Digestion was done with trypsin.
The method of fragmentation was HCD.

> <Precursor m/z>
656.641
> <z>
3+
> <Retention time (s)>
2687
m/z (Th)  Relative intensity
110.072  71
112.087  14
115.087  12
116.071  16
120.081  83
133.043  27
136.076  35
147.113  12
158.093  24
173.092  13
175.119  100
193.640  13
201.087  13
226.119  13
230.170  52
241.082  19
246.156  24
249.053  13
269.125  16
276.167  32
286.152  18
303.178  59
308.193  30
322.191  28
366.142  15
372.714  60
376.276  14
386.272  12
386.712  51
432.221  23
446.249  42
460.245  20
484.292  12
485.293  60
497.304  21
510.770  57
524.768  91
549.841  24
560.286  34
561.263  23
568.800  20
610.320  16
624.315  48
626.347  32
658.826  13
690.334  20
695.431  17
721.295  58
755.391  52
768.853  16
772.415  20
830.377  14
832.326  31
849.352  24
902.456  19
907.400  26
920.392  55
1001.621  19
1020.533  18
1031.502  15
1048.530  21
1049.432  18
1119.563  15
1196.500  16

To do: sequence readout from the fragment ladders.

The precursor ion (m/z 656.641, charge 3+) has a neutral mass of 1966.901 Da.

y fragments, read from the C-terminus, starting with one water and one proton (19.018):
y1 175.119: +156.101 = R
y2 303.178: +128.059 = Q
y3 432.221: +129.043 = E
y4 561.263: +129.042 = E
y5 721.295: +160.032 = C(+57.02)
y6 849.352: +128.057 = Q
y7 920.392: +71.040 = A
y8 1049.432: +129.040 = E
y9 1196.500: +147.068 = F
Step from the last y ion to MH+: 771.41 = residues left unassigned

b series (read from the N-terminus; start 1.007, a proton):
b1 386.272: +385.265 = R with the terminal +229.16
b(n) 772.415: +386.143 = residues left unassigned
b(n) 1048.530: +276.115 = a mass that would fit E + F
b(n) 1119.563: +71.033 = A

Together the steps give (+229.16)-R(386.143 Da)FEAQC(+57.02)EEQR, with each open stretch written as its mass.

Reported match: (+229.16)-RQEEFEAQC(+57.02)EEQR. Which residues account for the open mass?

Gap 386.143 -> QEE (386.144)
Total: 1966.901 Da calculated, 1966.901 Da from the precursor.

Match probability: 99%
Assignments: 175.119 = y1 | 303.178 = y2 | 432.221 = y3 | 561.263 = y4 | 721.295 = y5 | 849.352 = y6 | 920.392 = y7 | 1049.432 = y8 | 1196.500 = y9 | 386.272 = b1 | 193.640 = b1^2 | 322.191 = b3^2 | 772.415 = b4 | 386.712 = b4^2 | 460.245 = b5^2 | 1048.530 = b6 | 524.768 = b6^2 | 1119.563 = b7 | 560.286 = b7^2 | 624.315 = b8^2 | 768.853 = b10^2 | 158.093 = y1-NH3 | 286.152 = y2-NH3 | 832.326 = y6-NH3 | 497.304 = b2-NH3 | 626.347 = b3-NH3 | 755.391 = b4-NH3 | 902.456 = b5-NH3 | 1031.502 = b6-NH3 | 1020.533 = a6 | 173.092 = EA-CO internal | 201.087 = EA internal | 112.087 = Imm-R-NH3 | 120.081 = Imm-F | 133.043 = Imm-C(cam) | 230.170 = tag ion